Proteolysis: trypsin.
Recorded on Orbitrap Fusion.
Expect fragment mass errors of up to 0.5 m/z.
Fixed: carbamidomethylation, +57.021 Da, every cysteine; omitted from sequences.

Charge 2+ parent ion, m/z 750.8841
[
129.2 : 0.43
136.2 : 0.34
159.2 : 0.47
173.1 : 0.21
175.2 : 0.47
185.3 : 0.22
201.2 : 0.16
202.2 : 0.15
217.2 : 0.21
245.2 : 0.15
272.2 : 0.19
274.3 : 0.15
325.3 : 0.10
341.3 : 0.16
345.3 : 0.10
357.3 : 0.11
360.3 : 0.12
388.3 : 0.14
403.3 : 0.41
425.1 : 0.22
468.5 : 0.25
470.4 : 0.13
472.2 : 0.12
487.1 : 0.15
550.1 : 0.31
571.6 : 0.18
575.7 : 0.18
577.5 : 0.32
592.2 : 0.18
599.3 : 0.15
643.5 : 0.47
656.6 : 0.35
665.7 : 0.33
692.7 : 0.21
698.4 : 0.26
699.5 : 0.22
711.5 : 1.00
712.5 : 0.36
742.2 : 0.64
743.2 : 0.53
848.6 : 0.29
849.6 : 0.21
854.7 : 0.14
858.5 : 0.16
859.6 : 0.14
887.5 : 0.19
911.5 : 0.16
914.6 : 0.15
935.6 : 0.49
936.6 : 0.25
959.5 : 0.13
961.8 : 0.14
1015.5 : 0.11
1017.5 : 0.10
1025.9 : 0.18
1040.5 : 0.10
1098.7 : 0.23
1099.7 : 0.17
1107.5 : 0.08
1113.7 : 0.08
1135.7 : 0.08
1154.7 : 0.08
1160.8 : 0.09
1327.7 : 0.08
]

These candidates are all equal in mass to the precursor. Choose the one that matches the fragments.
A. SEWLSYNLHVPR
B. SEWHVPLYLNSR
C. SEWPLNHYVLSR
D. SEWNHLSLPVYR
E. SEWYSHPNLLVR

E, sequence SEWYSHPNLLVR. Count the b and y ions that match: 6 for A, 8 for B, 5 for C, 6 for D and 12 for E.

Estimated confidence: confident, 99%
Matched peaks: 711.5: y(6), 742.2: prec-H2O++, 935.6: y(8), 159.2: imm W, 175.2: y(1), 403.3: b(3), 712.5: y(6) iso1, 136.2: imm Y, 550.1: y(9)++, 848.6: y(7), 468.5: y(8)++, 936.6: y(8) iso1, 1098.7: y(9), 425.1: y(7)++, 217.2: b(2), 887.5: b(7), 1099.7: y(9) iso1, 274.3: y(2)